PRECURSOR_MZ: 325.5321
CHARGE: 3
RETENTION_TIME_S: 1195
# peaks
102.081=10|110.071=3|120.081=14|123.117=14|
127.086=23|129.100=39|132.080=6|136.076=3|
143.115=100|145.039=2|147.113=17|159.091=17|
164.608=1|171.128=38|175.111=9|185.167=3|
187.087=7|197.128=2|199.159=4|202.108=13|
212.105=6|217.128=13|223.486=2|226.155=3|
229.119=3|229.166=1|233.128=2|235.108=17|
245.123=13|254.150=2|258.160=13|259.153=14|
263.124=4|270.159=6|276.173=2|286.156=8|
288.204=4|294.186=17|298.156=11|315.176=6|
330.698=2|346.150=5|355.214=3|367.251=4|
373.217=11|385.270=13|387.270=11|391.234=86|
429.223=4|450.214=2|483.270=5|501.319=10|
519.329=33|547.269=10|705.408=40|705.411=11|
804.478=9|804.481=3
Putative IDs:
1. AVVWKPFK: 99%
Modified residues: none; Monoisotopic mass: 973.5749 Da; Precursor error: -0.5 ppm; Matched intensity: 34%; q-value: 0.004
Fragment ions:
| m/z | ion |
|---|---|
| 120.081 | imm. F |
| 147.113 | y1 |
| 159.091 | imm. W |
| 226.155 | KP internal |
| 258.160 | VW-CO internal |
| 276.173 | y2-H2O |
| 286.156 | VW internal |
| 391.234 | y3 |
| 501.319 | y4-H2O |
| 519.329 | y4 |
| 705.408 | y5 |
| 804.478 | y6 |

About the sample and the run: Digestion enzyme: trypsin.